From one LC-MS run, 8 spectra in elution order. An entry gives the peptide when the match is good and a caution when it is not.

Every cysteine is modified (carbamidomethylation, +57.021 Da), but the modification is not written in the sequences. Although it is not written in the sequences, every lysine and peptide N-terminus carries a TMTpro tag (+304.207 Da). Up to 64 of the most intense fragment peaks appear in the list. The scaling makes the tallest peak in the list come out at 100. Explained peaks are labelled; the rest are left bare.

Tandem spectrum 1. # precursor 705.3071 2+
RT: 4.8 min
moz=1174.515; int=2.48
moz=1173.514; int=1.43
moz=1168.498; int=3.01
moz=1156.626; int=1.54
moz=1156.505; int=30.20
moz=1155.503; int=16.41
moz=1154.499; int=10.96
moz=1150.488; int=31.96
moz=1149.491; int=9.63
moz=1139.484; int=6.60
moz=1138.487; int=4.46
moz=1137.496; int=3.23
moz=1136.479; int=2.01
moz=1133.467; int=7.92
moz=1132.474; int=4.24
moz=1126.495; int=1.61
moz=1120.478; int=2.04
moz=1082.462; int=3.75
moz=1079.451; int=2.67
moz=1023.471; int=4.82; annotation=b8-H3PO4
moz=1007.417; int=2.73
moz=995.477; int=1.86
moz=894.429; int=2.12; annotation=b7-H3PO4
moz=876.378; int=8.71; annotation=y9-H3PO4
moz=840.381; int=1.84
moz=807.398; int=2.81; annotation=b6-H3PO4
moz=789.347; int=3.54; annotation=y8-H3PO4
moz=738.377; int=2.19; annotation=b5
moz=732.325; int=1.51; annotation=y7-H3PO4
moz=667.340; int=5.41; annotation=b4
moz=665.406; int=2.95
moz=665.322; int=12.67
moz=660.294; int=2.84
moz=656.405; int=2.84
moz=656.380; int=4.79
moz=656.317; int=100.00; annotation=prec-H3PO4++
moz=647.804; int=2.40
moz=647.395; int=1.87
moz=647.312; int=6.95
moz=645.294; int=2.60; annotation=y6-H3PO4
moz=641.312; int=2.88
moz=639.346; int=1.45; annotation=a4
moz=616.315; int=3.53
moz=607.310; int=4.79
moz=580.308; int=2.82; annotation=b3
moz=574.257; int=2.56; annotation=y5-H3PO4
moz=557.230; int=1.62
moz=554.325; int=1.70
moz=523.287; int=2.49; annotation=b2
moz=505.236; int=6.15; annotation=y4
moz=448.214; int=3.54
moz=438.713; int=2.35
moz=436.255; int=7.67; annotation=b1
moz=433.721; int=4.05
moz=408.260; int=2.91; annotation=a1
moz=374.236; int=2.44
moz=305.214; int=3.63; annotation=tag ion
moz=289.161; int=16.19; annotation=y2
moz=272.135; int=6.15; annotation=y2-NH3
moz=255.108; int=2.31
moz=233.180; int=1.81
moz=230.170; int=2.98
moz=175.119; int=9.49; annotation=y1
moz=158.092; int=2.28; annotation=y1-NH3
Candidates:
#1 MSGSAS[Phospho]SENR [0.98]
Formula: C45[13C]7H90N15[15N]2O24PS
Mass error: +1.3 ppm
Matched intensity: 47%
Source protein: Trans-Golgi network integral membrane protein 2 (TGOLN2, O43493)
Position in protein: 346-355
Neutral mass: 1408.600 Da
Residues whose order the peaks leave open: S7-E8

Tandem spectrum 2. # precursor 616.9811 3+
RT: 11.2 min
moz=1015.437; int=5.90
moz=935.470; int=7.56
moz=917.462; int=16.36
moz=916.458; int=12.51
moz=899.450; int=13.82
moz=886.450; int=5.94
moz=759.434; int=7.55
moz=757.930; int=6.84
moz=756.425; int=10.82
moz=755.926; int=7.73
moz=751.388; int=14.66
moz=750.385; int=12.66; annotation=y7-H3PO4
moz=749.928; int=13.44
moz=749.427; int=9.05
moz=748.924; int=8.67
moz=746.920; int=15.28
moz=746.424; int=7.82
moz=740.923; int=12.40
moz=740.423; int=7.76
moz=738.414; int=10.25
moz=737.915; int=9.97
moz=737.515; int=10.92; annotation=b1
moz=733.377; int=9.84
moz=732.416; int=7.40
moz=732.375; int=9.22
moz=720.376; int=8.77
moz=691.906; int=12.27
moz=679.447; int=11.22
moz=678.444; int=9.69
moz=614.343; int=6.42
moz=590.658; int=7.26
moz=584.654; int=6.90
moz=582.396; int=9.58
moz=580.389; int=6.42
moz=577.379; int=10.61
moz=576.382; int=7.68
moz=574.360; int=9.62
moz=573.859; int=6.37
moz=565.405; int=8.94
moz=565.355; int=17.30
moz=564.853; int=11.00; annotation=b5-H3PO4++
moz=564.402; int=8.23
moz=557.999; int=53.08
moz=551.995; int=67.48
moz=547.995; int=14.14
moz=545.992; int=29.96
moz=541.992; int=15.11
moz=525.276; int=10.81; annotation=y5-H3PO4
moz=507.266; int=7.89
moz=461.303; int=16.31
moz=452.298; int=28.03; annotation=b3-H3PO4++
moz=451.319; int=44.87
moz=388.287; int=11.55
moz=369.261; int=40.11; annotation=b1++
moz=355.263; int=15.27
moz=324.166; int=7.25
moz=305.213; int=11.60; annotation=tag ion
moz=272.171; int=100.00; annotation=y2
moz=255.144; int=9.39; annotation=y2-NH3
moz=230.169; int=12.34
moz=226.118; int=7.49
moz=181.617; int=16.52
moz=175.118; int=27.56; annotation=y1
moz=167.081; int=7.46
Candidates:
#1 KPS[Phospho]PQPSS[Phospho]PR [0.85]
#2 KPS[Phospho]PQPS[Phospho]SPR [0.10]
Formula: C62[13C]14H129N17[15N]4O27P2
Mass error: +1.2 ppm
Matched intensity: 27%
Source protein: Cyclin-K (CCNK, O75909)
Position in protein: 322-331
Neutral mass: 1847.921 Da
Residues whose order the peaks leave open: P2-S8

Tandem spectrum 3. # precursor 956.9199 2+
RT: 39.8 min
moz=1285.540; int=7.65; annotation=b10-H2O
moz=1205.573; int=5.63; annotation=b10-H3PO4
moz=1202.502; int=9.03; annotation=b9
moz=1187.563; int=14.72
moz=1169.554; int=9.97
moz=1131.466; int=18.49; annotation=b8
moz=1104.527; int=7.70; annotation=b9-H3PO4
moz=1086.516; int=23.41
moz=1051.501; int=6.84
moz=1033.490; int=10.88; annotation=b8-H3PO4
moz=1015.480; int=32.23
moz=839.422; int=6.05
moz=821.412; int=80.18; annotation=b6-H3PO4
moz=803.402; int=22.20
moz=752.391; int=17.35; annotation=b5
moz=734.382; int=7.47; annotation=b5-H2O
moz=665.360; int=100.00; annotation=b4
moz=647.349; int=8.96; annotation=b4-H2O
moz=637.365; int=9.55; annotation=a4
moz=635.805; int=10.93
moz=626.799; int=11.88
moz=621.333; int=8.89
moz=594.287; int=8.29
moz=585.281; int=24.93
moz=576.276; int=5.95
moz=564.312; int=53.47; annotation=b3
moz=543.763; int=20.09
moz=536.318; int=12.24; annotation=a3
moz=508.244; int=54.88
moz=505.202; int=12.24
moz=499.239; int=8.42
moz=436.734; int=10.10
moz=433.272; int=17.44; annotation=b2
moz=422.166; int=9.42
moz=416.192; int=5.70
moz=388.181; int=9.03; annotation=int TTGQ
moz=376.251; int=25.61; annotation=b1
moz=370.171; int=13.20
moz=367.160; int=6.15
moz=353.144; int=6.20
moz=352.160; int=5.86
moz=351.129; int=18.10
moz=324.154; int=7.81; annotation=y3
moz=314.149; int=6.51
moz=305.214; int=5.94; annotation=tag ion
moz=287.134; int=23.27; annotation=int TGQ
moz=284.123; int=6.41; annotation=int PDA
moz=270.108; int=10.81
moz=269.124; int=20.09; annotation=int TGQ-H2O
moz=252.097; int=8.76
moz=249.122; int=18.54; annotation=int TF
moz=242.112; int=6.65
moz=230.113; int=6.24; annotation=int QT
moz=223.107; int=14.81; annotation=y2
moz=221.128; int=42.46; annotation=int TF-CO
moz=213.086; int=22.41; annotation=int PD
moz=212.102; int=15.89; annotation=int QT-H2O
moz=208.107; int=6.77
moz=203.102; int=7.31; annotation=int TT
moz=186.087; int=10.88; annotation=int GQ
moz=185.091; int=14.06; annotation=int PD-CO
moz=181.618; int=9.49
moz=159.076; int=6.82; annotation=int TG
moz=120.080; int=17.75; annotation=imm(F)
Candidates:
#1 AGMTSS[Phospho]PDATTGQTFG [0.98]
Formula: C70[13C]7H123N18[15N]2O32PS
Mass error: +0.3 ppm
Matched intensity: 61%
Source protein: Zinc finger protein 148 (ZNF148, Q9UQR1)
Position in protein: 779-794
Neutral mass: 1911.825 Da
Residues whose order the peaks leave open: S6-D8, T10-Q13, F15-G16

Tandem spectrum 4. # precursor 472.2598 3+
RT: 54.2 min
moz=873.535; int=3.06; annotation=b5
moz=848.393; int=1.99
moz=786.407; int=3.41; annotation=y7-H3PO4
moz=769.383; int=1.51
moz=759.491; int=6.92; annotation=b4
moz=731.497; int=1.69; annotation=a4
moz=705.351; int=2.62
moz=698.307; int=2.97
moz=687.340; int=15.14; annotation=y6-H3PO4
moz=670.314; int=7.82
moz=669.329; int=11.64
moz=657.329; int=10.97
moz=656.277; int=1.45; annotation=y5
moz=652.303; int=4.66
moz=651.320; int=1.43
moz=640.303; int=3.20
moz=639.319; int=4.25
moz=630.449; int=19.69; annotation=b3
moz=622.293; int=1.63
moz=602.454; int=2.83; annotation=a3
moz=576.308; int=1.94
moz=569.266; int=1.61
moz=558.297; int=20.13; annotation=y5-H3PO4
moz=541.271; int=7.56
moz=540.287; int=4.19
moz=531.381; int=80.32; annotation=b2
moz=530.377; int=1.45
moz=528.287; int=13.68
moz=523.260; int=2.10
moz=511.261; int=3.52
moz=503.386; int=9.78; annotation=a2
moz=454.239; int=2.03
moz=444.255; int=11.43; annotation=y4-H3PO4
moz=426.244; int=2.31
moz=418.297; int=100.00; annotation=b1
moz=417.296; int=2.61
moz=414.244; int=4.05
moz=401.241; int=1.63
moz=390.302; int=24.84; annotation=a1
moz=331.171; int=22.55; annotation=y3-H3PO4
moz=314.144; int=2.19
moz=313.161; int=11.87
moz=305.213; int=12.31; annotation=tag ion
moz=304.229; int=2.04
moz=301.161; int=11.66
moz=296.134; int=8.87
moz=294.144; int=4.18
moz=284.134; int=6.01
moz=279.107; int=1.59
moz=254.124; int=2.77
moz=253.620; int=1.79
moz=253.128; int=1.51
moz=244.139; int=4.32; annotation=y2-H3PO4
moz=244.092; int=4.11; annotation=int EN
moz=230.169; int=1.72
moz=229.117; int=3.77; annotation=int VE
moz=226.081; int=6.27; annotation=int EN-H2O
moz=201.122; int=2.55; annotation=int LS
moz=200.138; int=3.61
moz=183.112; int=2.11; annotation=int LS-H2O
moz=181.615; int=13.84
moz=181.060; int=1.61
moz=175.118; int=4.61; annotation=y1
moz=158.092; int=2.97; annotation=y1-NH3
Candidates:
#1 LIVENLSS[Phospho]R [0.90]
#2 LIVENLS[Phospho]SR [0.10]
Formula: C52[13C]7H105N14[15N]2O21P
Mass error: +1.6 ppm
Matched intensity: 67%
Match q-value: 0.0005
Neutral mass: 1413.758 Da
Residues whose order the peaks leave open: L6-S8

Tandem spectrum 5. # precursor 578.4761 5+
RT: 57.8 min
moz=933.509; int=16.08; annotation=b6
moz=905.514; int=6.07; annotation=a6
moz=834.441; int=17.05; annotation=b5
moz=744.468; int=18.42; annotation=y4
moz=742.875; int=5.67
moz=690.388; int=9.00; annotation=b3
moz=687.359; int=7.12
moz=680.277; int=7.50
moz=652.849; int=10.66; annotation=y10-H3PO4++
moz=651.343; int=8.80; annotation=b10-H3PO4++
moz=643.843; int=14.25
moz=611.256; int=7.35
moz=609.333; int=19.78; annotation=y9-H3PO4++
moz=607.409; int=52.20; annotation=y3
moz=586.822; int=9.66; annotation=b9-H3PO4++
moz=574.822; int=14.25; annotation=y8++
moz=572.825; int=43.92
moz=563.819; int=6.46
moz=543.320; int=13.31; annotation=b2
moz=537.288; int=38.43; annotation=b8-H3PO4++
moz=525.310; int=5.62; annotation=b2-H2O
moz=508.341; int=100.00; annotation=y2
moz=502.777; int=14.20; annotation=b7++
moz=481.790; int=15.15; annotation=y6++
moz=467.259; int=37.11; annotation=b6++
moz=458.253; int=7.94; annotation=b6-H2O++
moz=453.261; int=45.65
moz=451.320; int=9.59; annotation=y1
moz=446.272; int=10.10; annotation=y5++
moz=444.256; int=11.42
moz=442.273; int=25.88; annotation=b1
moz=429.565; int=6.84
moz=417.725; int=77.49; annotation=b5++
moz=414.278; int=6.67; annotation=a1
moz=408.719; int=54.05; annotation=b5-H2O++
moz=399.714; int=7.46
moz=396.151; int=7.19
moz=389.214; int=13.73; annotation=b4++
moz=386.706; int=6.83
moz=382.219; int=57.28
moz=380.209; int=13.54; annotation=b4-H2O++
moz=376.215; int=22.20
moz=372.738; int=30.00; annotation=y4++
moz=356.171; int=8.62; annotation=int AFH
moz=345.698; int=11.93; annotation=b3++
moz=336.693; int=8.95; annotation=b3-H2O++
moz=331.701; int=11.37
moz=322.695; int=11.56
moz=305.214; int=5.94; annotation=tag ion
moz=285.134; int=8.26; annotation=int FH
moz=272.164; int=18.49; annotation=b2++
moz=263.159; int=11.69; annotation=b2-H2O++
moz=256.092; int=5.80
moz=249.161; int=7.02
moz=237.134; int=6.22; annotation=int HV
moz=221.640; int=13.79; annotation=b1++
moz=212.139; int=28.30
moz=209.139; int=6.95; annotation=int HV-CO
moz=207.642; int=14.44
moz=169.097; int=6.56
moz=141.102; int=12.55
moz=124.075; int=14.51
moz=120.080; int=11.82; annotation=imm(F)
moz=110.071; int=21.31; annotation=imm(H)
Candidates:
#1 HTFSGVAS[Phospho]VESSS[Phospho]GEAFHVGK [0.85]
#2 HTFSGVAS[Phospho]VESS[Phospho]SGEAFHVGK [0.10]
Formula: C108[13C]14H190N28[15N]4O44P2
Mass error: +0.0 ppm
Matched intensity: 68%
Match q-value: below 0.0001
Source protein: Alpha-2-HS-glycoprotein (AHSG, P12763)
Position in protein: 313-333
Neutral mass: 2887.344 Da
Residues whose order the peaks leave open: S8-S13, G14-E15

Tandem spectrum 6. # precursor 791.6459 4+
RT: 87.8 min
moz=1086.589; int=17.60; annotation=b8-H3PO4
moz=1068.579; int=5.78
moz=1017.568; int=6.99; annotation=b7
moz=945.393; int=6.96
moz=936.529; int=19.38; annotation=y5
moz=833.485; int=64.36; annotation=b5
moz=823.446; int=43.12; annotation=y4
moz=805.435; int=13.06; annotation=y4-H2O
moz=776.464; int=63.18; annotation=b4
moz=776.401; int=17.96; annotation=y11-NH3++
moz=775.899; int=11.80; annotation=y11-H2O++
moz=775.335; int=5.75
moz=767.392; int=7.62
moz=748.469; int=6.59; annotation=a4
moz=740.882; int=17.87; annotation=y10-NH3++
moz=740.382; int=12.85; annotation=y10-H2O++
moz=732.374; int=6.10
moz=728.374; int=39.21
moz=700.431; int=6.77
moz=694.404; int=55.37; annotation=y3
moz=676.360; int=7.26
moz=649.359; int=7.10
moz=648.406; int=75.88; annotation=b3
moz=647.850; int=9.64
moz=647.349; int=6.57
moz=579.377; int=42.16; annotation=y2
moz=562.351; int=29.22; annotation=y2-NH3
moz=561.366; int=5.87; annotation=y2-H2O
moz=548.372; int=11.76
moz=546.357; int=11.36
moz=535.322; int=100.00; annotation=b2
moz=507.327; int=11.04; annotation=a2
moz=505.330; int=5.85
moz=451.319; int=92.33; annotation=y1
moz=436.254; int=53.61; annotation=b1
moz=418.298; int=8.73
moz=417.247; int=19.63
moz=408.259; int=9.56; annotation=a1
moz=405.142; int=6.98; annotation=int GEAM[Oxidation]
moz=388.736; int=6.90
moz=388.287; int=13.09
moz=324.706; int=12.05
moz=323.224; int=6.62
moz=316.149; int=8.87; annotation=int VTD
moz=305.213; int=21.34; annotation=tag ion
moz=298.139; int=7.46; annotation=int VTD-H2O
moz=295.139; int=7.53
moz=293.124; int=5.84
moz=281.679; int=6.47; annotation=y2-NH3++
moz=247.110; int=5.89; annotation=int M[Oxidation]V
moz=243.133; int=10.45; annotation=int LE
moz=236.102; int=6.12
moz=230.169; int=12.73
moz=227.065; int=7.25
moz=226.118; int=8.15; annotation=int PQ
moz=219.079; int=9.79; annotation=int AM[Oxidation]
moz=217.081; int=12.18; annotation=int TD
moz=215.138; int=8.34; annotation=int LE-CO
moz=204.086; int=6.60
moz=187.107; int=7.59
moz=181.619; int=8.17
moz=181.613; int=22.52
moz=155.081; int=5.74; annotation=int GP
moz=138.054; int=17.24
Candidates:
#1 MVIQGPSS[Phospho]PQGEAM[Oxidation]VTDVLEDQK [0.85]
#2 MVIQGPSSPQGEAM[Oxidation]VT[Phospho]DVLEDQK [0.10]
Formula: C119[13C]14H222N29[15N]4O48PS2
Mass error: +2.2 ppm
Matched intensity: 74%
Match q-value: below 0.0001
Source protein: TP53-binding protein 1 (TP53BP1, Q12888)
Position in protein: 1107-1129
Neutral mass: 3162.554 Da
Residues whose order the peaks leave open: P6-S7, S8-V18

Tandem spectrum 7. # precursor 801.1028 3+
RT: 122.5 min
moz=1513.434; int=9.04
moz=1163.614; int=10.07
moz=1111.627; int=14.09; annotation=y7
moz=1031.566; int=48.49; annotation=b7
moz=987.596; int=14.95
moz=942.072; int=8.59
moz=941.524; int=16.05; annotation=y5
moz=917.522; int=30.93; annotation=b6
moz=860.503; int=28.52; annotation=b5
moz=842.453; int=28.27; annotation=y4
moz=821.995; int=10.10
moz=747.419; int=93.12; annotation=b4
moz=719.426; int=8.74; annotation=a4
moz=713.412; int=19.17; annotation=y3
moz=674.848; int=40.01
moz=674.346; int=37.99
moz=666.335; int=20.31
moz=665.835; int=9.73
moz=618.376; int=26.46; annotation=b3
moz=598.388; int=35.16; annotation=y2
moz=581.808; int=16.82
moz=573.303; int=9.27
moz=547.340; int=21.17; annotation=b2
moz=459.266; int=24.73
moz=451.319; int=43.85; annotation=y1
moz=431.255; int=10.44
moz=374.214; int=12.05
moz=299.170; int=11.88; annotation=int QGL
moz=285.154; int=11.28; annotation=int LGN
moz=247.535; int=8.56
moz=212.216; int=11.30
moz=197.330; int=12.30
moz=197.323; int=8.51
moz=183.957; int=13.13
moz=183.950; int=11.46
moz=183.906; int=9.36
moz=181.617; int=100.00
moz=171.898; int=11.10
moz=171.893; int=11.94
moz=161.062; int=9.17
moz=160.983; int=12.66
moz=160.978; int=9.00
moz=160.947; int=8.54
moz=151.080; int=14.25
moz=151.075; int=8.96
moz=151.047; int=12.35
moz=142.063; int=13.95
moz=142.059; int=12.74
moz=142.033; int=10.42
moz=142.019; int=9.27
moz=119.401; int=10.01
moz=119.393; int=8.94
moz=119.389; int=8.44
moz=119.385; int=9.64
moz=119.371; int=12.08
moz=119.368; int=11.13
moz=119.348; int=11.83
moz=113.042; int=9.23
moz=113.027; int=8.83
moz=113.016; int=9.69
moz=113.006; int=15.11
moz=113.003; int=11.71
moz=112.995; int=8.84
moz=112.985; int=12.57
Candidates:
#1 LEAELGNMQGLVEDFK [0.99]
Formula: C94[13C]14H175N21[15N]4O33S
Mass error: +0.4 ppm
Matched intensity: 38%
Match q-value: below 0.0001
Source protein: Keratin, type II cytoskeletal 8 (KRT8, P05787)
Position in protein: 161-176
Neutral mass: 2400.287 Da
Residues whose order the peaks leave open: L1-E2, M8-Q9, G10-L11

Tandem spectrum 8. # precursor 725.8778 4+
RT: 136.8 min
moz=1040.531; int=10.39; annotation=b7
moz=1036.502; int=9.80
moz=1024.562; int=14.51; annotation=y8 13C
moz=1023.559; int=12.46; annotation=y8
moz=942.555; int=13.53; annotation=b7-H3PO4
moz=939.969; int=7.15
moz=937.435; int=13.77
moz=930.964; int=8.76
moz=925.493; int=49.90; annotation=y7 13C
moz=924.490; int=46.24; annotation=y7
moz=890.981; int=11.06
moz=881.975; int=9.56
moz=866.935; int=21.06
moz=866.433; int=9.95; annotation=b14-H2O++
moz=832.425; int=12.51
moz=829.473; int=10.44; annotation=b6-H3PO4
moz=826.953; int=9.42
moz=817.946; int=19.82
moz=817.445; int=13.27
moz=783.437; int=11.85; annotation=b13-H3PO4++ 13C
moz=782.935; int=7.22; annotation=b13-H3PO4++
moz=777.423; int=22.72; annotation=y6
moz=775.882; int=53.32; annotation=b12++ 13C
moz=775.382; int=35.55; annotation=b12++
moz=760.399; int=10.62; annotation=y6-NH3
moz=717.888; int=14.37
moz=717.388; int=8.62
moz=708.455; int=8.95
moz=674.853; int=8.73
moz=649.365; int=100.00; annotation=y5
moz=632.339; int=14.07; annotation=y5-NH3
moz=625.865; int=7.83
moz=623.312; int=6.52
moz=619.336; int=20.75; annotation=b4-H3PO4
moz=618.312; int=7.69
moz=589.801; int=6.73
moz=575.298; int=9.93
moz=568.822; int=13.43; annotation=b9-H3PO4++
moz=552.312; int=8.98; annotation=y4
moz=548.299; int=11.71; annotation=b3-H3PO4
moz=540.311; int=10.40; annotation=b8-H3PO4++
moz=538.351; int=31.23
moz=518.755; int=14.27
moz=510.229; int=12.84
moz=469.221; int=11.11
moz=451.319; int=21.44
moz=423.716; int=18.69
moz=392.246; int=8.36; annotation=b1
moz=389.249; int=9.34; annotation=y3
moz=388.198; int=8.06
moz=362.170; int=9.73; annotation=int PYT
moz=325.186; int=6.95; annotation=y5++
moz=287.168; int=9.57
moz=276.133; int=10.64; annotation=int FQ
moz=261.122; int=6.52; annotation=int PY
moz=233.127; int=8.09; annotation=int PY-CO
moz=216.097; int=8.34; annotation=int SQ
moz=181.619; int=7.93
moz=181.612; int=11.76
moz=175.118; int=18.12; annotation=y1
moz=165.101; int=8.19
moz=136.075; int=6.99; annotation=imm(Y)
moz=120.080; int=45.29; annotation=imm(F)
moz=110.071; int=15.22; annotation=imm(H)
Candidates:
#1 SSS[Phospho]APLIHGLSDLSQVFQPYTLR [0.60]
#2 SS[Phospho]SAPLIHGLSDLSQVFQPYTLR [0.35]
Source protein: PABIR family member 2 (PABIR2, Q7Z309)
Position in protein: 23-45
Neutral mass: 2899.482 Da

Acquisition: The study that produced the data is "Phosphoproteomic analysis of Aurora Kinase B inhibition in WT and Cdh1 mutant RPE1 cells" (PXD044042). The analysed material came from Homo sapiens. Conditions of this sample: strain: RPE1; material: cells; tmt mix: wild type and Cdh1 mutant, barasertib and untreated. Protease for the digest: trypsin. MS instrument: Orbitrap Eclipse | fragmentation: HCD.